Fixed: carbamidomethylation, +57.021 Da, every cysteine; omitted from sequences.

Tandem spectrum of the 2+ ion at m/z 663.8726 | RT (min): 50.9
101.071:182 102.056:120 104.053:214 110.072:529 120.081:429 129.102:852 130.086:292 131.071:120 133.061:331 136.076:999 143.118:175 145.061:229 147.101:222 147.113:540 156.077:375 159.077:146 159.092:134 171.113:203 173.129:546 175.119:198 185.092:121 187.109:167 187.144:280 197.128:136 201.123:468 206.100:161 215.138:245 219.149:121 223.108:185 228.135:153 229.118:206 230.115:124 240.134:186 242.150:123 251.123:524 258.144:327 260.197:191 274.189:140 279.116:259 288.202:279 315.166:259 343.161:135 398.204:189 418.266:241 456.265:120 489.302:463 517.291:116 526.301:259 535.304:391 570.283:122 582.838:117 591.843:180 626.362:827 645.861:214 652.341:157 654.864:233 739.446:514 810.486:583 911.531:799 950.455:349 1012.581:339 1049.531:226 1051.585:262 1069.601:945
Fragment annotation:
110.072,H immonium
129.102,y1-H2O
130.086,y1-NH3
143.118,internal-GL-CO
145.061,b2
147.113,y1
159.077,internal-GT
171.113,internal-GL
187.144,internal-TL-CO
197.128,internal-TL-H2O
215.138,internal-TL
228.135,internal-GLG
230.115,internal-AGT
240.134,b3-H2O
258.144,b3
260.197,y2
315.166,b4
398.204,b5-H2O
418.266,y4
456.265,y9++
489.302,y5
526.301,y11-H2O++
535.304,y11++
570.283,b7-H2O
582.838,y12-H2O++
591.843,y12++
626.362,y6
654.864,precursor-H2O++
739.446,y7
810.486,y8
911.531,y9
1012.581,y10
1049.531,b12-H2O
1051.585,y11-H2O
1069.601,y11
Suggested sequence: SGLGTTAIHAGTLK (almost certain)
Modified residues: none; Molecular formula: C57H99N17O19; Matched intensity: 61%; Bonds covered: 11 of 13; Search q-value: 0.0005; Measured neutral mass: 1325.731 Da; Residues the ladder does not order: S1-G2, G11-T12

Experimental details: Enzyme: trypsin. Mass spectrometer: Q Exactive HF. Fragmentation method: HCD.